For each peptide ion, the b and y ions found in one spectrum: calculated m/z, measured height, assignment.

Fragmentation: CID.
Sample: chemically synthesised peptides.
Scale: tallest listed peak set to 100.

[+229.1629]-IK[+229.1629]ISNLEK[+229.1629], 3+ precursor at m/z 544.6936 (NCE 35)
1256.798 3.0 b7
1127.755 3.0 b6
1014.671 3.0 b5
932.561 13.0 y6
900.628 2.0 b4
819.477 36.0 y5
813.596 4.0 b3
732.445 26.0 y4
700.512 5.0 b2
645.413 42.0 y7 2+
628.903 33.0 b7 2+
618.402 29.0 y3
564.381 26.0 b6 2+
507.839 100.0 b5 2+
505.318 40.0 y2
450.818 54.0 b4 2+
407.302 49.0 b3 2+
376.276 40.0 y1
350.760 54.0 b2 2+
343.254 17.0 b1
188.642 3.0 y1 2+

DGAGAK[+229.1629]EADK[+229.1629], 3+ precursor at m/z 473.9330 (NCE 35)
729.409 3.0 b6
691.382 22.0 y4
652.882 1.0 y9 2+
624.372 4.0 y8 2+
588.853 33.0 y7 2+
562.340 32.0 y3
560.342 14.0 y6 2+
524.824 24.0 y5 2+
522.762 10.0 b9 2+
491.303 67.0 y2
465.248 100.0 b8 2+
429.730 40.0 b7 2+
376.276 25.0 y1
372.151 11.0 b5
365.208 24.0 b6 2+
346.195 2.0 y4 2+
301.114 6.0 b4
281.674 2.0 y3 2+
244.093 6.0 b3
188.642 1.0 y1 2+
173.056 4.0 b2

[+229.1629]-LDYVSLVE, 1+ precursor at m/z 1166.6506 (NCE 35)
1019.597 100.0 b7
920.529 77.0 b6
807.445 31.0 b5
720.413 40.0 b4
621.345 26.0 b3
458.281 29.0 b2
343.254 1.0 b1

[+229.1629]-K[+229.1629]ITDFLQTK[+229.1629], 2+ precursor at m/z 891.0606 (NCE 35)
1405.846 6.0 b8
1304.798 18.0 b7
1194.693 26.0 y8
1176.739 15.0 b6
1081.609 21.0 y7
1063.655 11.0 b5
980.561 9.0 y6
916.587 100.0 b4
865.534 89.0 y5
801.560 6.0 b3
718.466 9.0 y4
703.426 2.0 b8 2+
700.512 15.0 b2
652.903 4.0 b7 2+
605.382 15.0 y3
588.873 15.0 b6 2+
587.428 37.0 b1
532.331 2.0 b5 2+
477.323 19.0 y2
458.797 6.0 b4 2+
376.276 13.0 y1

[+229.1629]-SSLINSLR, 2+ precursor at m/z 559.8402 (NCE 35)
944.561 93.0 b7
831.477 100.0 b6
802.478 50.0 y7
744.445 67.0 b5
715.446 28.0 y6
630.402 95.0 b4
602.362 38.0 y5
517.318 90.0 b3
489.278 34.0 y4
404.234 24.0 b2
401.743 4.0 y7 2+
375.235 14.0 y3
358.227 10.0 y6 2+
317.202 29.0 b1
301.685 2.0 y5 2+
288.203 8.0 y2
175.119 55.0 y1

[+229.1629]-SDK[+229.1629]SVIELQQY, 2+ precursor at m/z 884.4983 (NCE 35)
1458.857 3.0 b9
1336.767 3.0 y9
1330.798 6.0 b8
1217.714 6.0 b7
1088.672 6.0 b6
975.588 4.0 b5
793.409 100.0 y6
789.487 1.0 b3
729.932 25.0 b9 2+
680.325 3.0 y5
665.903 8.0 b8 2+
609.361 16.0 b7 2+
544.839 3.0 b6 2+
488.297 5.0 b5 2+
432.229 5.0 b2

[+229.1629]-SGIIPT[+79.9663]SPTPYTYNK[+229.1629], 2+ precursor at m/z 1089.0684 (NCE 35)
1860.935 4.0 y14
1801.861 4.0 b14
1690.829 2.0 y12
1687.818 1.0 b13
1577.745 31.0 y11
1480.692 48.0 y10
1299.678 55.0 y9
1260.644 2.0 b10
1212.646 28.0 y8
1163.591 1.0 b9
1115.593 4.0 y7
1062.543 7.0 b8
1014.546 28.0 y6
965.491 3.0 b7
930.971 7.0 y14 2+
917.493 3.0 y5
902.460 5.0 y13 2+
878.459 7.0 b6
845.918 20.0 y12 2+
789.376 5.0 y11 2+
754.430 7.0 y4
740.850 10.0 y10 2+
697.445 7.0 b5
653.382 7.0 y3
650.343 2.0 y9 2+
600.392 100.0 b4
558.300 3.0 y7 2+
490.319 4.0 y2
487.308 47.0 b3
376.276 19.0 y1
374.224 7.0 b2
317.202 2.0 b1

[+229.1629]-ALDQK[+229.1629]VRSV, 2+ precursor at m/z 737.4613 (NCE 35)
1173.715 10.0 y8
1113.703 4.3 b6
1060.631 10.0 y7
1014.635 4.3 b5
945.604 87.2 y6
817.546 4.3 y5
678.922 28.6 b8 2+
657.377 4.3 b4
635.406 20.0 b7 2+
587.361 2.9 y8 2+
557.355 5.7 b6 2+
530.819 24.3 y7 2+
529.318 100.0 b3
507.821 4.3 b5 2+
473.306 60.0 y6 2+
460.288 2.9 y4
414.291 10.0 b2
361.219 4.3 y3
301.207 11.4 b1
230.648 8.6 y4 2+

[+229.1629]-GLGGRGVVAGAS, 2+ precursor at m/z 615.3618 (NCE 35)
1124.674 1.0 b11
1053.637 6.0 b10
996.615 6.0 b9
943.532 10.0 y11
925.578 7.0 b8
830.448 22.0 y10
826.510 7.0 b7
773.426 5.0 y9
727.441 6.0 b6
716.405 3.0 y8
670.420 12.0 b5
562.841 83.0 b11 2+
560.304 11.0 y7
527.322 100.0 b10 2+
514.319 9.0 b4
503.282 5.0 y6
498.811 34.0 b9 2+
472.270 2.0 y11 2+
463.293 30.0 b8 2+
457.297 6.0 b3
415.728 2.0 y10 2+
413.758 15.0 b7 2+
404.214 3.0 y5
400.276 17.0 b2
387.217 1.0 y9 2+
364.224 6.0 b6 2+
358.706 2.0 y8 2+
305.146 2.0 y4
287.192 12.0 b1

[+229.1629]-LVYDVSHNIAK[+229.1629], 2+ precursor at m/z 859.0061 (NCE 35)
1374.758 25.0 y10
1341.736 20.0 b10
1275.689 39.0 y9
1270.699 19.0 b9
1157.615 23.0 b8
1112.626 26.0 y8
1043.572 8.0 b7
997.599 65.0 y7
906.513 19.0 b6
898.531 48.0 y6
819.481 30.0 b5
811.499 24.0 y5
720.413 100.0 b4
687.883 7.0 y10 2+
674.440 29.0 y4
671.372 1.0 b10 2+
638.348 3.0 y9 2+
635.853 3.0 b9 2+
605.386 15.0 b3
579.311 12.0 b8 2+
560.397 15.0 y3
522.290 3.0 b7 2+
499.303 1.0 y7 2+
449.769 1.0 y6 2+
447.313 30.0 y2
442.323 28.0 b2
376.276 23.0 y1
343.254 23.0 b1

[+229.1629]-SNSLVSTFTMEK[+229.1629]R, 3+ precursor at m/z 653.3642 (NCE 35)
1426.708 11.8 b11
1327.724 2.9 y9
1228.656 11.8 y8
1166.625 2.9 b9
1141.624 2.9 y7
1065.578 5.9 b8
1040.576 5.9 y6
918.509 11.8 b7
893.508 58.8 y5
892.487 100.0 b12 2+
821.445 35.3 y12 2+
817.462 17.7 b6
792.460 11.8 y4
764.424 20.6 y11 2+
730.430 35.3 b5
720.908 17.7 y10 2+
664.366 11.8 y9 2+
661.419 5.9 y3
631.361 94.1 b4
614.831 17.7 y8 2+
571.315 11.8 y7 2+
532.377 14.7 y2
520.792 11.8 y6 2+
518.277 23.5 b3
447.257 5.9 y5 2+
431.245 8.8 b2
396.734 2.9 y4 2+
317.202 5.9 b1
266.692 47.1 y2 2+

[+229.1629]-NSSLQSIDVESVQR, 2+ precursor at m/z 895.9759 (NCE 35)
1616.833 7.0 b13
1488.774 2.0 b12
1447.739 13.0 y13
1389.706 3.0 b11
1360.707 10.0 y12
1302.674 25.0 b10
1273.675 10.0 y11
1173.631 12.0 b9
1160.591 11.0 y10
1074.563 95.0 b8
1032.532 26.0 y9
959.536 13.0 b7
945.500 8.0 y8
846.452 16.0 b6
832.416 20.0 y7
759.420 31.0 b5
717.389 100.0 y6
631.361 16.0 b4
618.321 8.0 y5
518.277 16.0 b3
489.278 32.0 y4
473.254 1.0 y8 2+
431.245 7.0 b2
402.246 2.0 y3
344.213 9.0 b1